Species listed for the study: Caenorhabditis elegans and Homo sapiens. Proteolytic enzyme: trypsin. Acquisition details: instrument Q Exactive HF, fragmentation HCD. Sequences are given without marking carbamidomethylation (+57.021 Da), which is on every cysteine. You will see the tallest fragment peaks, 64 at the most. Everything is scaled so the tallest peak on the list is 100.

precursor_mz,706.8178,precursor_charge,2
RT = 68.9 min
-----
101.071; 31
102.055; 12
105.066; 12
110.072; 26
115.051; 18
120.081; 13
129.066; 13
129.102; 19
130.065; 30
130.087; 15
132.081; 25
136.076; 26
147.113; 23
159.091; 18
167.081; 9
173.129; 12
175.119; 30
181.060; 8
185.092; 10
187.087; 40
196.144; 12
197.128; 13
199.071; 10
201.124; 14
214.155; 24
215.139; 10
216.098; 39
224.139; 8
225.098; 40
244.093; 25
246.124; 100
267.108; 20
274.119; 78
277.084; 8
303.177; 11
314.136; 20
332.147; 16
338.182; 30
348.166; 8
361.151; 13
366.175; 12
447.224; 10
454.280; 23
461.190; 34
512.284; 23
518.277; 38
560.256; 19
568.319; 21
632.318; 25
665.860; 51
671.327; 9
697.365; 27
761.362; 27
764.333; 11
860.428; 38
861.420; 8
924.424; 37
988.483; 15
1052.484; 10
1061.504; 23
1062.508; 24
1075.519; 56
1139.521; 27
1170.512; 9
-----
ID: SWSQYENPM(+15.99)VR [very strong, 99%]
Mods: oxidation on M9
Formula: C61H89N17O20S
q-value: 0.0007
Organism: Caenorhabditis elegans
Neutral mass: 1411.621 Da
Peak identities:
Q immonium	101.071
E immonium	102.055
Y immonium	136.076
W immonium	159.091
y1	175.119
a2	246.124
b2	274.119
b3	361.151
y4-CH4SO	454.280
y4	518.277
y5-CH4SO	568.319
y5	632.318
y6-CH4SO	697.365
y6	761.362
y7-CH4SO	860.428
y7	924.424
y8-CH4SO	988.483
y8	1052.484
y9-CH4SO	1075.519
y9	1139.521